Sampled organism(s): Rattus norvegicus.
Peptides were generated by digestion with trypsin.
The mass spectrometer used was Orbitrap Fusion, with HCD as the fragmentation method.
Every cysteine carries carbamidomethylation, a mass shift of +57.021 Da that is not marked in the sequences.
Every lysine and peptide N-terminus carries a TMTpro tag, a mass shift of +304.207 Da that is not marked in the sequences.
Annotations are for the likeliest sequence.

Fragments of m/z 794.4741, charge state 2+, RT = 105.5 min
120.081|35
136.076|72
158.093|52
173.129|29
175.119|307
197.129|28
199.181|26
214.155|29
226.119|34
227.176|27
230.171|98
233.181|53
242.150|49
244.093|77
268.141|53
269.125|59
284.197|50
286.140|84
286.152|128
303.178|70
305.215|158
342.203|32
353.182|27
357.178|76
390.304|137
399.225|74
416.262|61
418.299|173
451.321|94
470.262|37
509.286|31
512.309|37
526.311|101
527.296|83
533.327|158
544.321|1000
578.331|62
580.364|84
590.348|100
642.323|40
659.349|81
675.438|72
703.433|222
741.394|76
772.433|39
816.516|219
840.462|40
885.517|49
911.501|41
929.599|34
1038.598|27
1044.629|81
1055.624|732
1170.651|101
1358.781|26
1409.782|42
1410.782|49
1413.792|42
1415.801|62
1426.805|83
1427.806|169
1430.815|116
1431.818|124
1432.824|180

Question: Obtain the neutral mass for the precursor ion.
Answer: In daltons, 1586.934, from (m/z − 1.00728) × 2.

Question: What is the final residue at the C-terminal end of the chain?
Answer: Arginine, symbol R.

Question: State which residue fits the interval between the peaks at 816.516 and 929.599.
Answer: Between the peaks lies a gap of 113.083, matching leucine or isoleucine (L/I), for which the residue mass is 113.084.

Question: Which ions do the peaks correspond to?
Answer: y1 +R = 175.119 | y2 +Q = 303.178 | y3 +I = 416.262 | y4 +Q = 544.321 | y5 +D = 659.349 | y6 +I = 772.433 | y7 +L = 885.517 | y9 +GL = 1055.624 | y10 +D = 1170.651 | b1 +I = 418.299 | b2 +D = 533.327 | b3 +G = 590.348 | b4 +L = 703.433 | b5 +L = 816.516 | b6 +I = 929.599 | b7 +D = 1044.629 | y1-NH3 = 158.093 | y2-NH3 = 286.152 | y4-H2O = 526.311 | y4-NH3 = 527.296 | y5-NH3 = 642.323 | y9-NH3 = 1038.598 | a1 = 390.304 | a4 = 675.438 | int LL-CO = 199.181 | int QI-CO = 214.155 | int LL = 227.176 | int QI = 242.150 | int DQ = 244.093 | int GLL = 284.197 | int DGL = 286.140 | int LID = 342.203 | int IDQ = 357.178 | int DGLL = 399.225 | int LIDQ = 470.262 | whole tag = 305.215

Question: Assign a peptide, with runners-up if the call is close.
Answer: IDGLLIDQIQR (confidence 99%)

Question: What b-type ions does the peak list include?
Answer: b1, b2, b3, b4, b5, b6 and b7.

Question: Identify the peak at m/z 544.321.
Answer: m/z 544.321 corresponds to y4, i.e. the last 4 residues (QIQR), charge 1+.

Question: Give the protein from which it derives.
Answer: Mitochondrial ribosomal protein S22 (Mrps22, Q0D2L2), residues 280 to 290.

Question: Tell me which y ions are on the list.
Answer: y1, y2, y3, y4, y5, y6, y7, y9 and y10.